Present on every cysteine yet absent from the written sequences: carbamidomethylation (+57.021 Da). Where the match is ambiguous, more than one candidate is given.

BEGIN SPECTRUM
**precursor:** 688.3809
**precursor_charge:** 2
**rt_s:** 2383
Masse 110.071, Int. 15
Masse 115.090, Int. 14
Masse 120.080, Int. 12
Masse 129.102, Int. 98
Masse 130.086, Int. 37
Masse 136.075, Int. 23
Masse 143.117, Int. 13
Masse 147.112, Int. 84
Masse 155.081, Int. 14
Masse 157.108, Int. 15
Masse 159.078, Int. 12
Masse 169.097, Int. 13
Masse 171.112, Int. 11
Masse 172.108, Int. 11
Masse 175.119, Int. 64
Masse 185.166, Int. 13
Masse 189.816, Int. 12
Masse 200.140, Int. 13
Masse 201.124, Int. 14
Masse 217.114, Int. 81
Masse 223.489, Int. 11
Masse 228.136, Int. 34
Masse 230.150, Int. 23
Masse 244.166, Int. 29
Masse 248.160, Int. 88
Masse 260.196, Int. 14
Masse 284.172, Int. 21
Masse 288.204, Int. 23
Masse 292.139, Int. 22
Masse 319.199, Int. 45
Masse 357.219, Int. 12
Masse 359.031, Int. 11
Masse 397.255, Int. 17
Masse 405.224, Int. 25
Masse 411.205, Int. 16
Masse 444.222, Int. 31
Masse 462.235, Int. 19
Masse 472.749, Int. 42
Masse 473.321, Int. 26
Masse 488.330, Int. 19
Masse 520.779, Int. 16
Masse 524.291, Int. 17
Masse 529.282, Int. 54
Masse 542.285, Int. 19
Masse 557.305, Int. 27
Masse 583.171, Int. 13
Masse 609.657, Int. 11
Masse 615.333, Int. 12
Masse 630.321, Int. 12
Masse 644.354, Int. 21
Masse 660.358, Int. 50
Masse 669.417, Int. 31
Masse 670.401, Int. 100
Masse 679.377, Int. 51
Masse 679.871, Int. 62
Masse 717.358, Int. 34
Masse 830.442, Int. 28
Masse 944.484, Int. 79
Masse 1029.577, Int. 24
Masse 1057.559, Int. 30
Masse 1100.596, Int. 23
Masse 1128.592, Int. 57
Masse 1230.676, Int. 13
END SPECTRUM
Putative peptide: REVSGTSLNLATK (0.99)
PTMs: none
Formula: C57H102N18O21
Theoretical neutral mass: 1374.7467 Da
Share of listed intensity explained: 51%
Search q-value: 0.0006
Residues the ladder does not order: R1-G5
Explained peaks: y1-H2O at 129.102, y1-NH3 at 130.086, y1 at 147.112, GT internal at 159.078, LN-CO internal at 200.140, SL internal at 201.124, LN internal at 228.136, y2-H2O at 230.150, y2 at 248.160, y3 at 319.199, a3 at 357.219, b9++ at 472.749, b10-NH3++ at 520.779, b5 at 529.282, b12++ at 615.333, b6 at 630.321, prec-H2O++ at 679.377, prec-NH3++ at 679.871, b7 at 717.358, b8 at 830.442, b9 at 944.484, a10 at 1029.577, b10 at 1057.559, b11 at 1128.592

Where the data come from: Digestion protease: trypsin. The mass spectrometer used was Q Exactive HF-X, with HCD as the fragmentation method.